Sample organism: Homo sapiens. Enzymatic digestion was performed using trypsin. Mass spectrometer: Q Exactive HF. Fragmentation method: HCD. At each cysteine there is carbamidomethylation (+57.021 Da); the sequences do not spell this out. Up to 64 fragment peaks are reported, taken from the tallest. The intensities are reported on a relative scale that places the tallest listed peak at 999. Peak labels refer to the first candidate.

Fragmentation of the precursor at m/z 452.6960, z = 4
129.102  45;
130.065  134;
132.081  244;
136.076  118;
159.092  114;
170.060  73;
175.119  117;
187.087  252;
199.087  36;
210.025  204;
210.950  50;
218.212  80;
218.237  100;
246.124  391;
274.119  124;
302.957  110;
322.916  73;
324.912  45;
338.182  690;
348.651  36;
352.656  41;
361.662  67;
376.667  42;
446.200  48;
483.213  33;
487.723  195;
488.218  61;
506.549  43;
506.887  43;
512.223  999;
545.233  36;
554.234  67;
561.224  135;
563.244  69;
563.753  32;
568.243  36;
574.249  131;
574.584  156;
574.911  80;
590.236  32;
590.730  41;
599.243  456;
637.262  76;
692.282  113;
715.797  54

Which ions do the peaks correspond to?
175.12 = y1 +R | 338.18 = y2 +Y | 568.24 = y4 +DD | 487.72 = y7++ +YSR | 545.23 = y8++ +D | 483.21 = y11+++ +SRD | 512.22 = y12+++ +S | 574.25 = y13+++ +W | 274.12 = b2 +SW | 715.80 = y11-NH3++ | 246.12 = a2 | 446.20 = int. SSRD | 136.08 = imm(Y) | 159.09 = imm(W) | 574.58 = y13+++ isotope

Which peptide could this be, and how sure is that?
SWSSRDDYSRDDYR
ID confidence: high

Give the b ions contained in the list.
b2.

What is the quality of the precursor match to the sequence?
Against the calculated m/z of 452.6962, the error is -0.5 ppm.

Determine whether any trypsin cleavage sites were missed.
No cut occurred after R5 and R10, so the count is 2.

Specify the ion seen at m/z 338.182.
It is y2 at m/z 338.182: the last 2 residues (YR), charge 1+.